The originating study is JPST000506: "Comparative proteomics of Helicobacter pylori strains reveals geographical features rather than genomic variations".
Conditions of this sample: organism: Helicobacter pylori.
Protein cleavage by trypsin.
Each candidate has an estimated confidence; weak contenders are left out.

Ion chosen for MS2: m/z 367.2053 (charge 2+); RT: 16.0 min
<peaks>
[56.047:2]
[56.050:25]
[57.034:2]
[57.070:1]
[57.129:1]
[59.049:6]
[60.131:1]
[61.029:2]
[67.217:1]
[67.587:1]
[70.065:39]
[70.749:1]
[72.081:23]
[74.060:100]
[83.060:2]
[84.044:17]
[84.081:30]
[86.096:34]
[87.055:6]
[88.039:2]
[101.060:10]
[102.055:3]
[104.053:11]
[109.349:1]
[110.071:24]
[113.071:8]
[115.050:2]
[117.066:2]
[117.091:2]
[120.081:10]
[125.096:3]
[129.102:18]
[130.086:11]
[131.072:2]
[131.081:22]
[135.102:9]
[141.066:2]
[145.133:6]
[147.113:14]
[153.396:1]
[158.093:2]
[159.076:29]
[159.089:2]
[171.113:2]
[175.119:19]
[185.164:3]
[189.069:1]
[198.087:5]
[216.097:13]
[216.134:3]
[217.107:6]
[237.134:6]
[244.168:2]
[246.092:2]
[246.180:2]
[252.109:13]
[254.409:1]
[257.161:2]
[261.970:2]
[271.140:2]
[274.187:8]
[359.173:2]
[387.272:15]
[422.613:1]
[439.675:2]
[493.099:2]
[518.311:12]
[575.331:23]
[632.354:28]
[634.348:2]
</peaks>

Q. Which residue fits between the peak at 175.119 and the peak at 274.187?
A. Peak-to-peak difference 99.068; matches valine (V), residue mass 99.068.

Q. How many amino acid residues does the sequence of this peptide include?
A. Length: 7 residues.

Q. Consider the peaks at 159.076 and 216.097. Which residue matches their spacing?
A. A gap of 57.021 fits glycine (G), residue mass 57.021.

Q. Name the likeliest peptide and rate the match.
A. TGGMLVR, probability 0.99

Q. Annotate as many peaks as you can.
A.
74.060,a1
86.096,imm L/I
159.076,b2
632.354,y6
72.081,imm V
575.331,y5
131.081,a2
175.119,y1
387.272,y3
216.097,b3
518.311,y4
104.053,imm M
274.187,y2
87.055,int GG-CO
198.087,b3-H2O
257.161,y2-NH3
141.066,b2-H2O
158.093,y1-NH3
246.092,int GGM
115.050,int GG
359.173,int GGML
189.069,int GM

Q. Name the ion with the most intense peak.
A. For m/z 74.060, the assignment is a1: the first residue (T), charge 1+, minus CO.

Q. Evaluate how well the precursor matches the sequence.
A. The error is +1.1 ppm relative to the theoretical m/z of 367.2049.

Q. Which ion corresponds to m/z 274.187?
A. m/z 274.187: y2, the last 2 residues (VR), charge 1+.